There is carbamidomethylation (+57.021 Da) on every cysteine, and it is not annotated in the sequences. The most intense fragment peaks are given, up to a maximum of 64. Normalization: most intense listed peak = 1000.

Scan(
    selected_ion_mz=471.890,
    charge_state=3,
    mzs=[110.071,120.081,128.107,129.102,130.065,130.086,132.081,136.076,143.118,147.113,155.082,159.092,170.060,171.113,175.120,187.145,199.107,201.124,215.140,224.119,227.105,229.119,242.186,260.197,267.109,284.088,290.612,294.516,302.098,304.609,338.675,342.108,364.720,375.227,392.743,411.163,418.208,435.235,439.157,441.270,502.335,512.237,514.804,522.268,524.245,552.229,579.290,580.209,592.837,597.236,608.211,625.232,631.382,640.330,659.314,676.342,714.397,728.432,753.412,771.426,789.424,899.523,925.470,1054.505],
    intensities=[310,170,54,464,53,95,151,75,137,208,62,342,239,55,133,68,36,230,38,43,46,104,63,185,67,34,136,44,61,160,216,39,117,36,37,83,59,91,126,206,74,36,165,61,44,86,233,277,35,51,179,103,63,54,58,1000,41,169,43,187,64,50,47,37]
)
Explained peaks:
| m/z | ion |
|---|---|
| 676.342 | y6 |
| 159.092 | Imm-W |
| 110.071 | Imm-H |
| 579.290 | y5 |
| 338.675 | y6^2+ |
| 175.120 | y1 |
| 439.157 | internal GDEH |
| 625.232 | b5 |
| 435.235 | y3 |
| 136.076 | Imm-Y |
| 789.424 | y7 |
| 522.268 | y4 |
| 302.098 | internal GDE |
| 418.208 | y3-17 |
| 659.314 | y6-17 |
| 284.088 | internal GDE-18 |
Sequence: WGDEHIPGSPYR
ID confidence: 99%
PTMs: none; Elemental formula: C64H88N18O19; Monoisotopic mass: 1412.6473 Da; Explained intensity: 37%; Bond coverage: 6 of 11; Species: Homo sapiens; Order not shown by the fragments: W1-H5, P10-Y11

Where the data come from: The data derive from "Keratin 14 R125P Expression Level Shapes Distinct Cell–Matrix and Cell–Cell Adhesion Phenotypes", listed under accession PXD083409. organism=Homo sapiens. Sample conditions: material: integrin adhesion complexes from keratinocytes; time: 72 h culture; extract: DTBP-crosslinked integrin adhesion complex isolation, in-gel trypsin digestion. Digestion enzyme: trypsin. Instrument for these spectra: Q Exactive HF.